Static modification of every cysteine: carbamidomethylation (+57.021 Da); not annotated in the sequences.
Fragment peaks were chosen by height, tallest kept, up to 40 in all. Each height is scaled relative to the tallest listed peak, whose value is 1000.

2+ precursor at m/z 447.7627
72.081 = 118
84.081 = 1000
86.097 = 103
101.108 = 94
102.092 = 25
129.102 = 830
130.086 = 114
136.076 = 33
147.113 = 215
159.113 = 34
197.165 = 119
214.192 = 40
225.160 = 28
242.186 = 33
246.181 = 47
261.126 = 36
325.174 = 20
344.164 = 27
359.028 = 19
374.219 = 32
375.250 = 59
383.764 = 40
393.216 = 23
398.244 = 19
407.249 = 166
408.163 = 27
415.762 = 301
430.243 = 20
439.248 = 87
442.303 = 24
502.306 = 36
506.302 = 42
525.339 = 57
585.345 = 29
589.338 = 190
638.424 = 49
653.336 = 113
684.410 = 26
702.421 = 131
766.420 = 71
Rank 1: KIM[Oxidation]LM[Oxidation]VK [99%]
PTMs: oxidation on M3 and oxidation on M5 | Elemental formula: C39H75N9O10S2 | Precursor mass error: +3.4 ppm | Explained intensity: 84% | Bond coverage: 6 of 6 | Measured neutral mass: 893.511 Da | Order not shown by the fragments: none
Explained peaks: 84.08 = imm(K-NH3); 129.10 = y1-H2O+; 415.76 = precursor-CH4SO++; 147.11 = y1+; 589.34 = y5-CH4SO+; 702.42 = y6-CH4SO+; 72.08 = imm(V); 130.09 = y1-NH3+; 653.34 = y5+; 86.10 = imm(L/I); 101.11 = a1+; 439.25 = precursor-NH3++; 766.42 = y6+; 246.18 = y2+; 506.30 = y4+; 214.19 = a2+; 502.31 = b4+; 242.19 = b2+; 585.35 = b5-CH4SO+; 225.16 = b2-NH3+; 408.16 = int. M[Oxidation]LM[Oxidation]; 684.41 = b6-CH4SO+; 442.30 = y4-CH4SO+; 393.22 = y3+; 325.17 = b5++

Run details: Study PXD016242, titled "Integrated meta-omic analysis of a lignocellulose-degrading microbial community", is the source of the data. Sample details: organism: SEM1b microbial consortium (Ruminiclostridium thermocellum, Coprothermobacter proteolyticus, Methanothermobacter thermautotrophicus and others); material: cells from culture; medium: spruce cellulose medium; time: 38 h. Digested with trypsin. Setup: Q Exactive, HCD.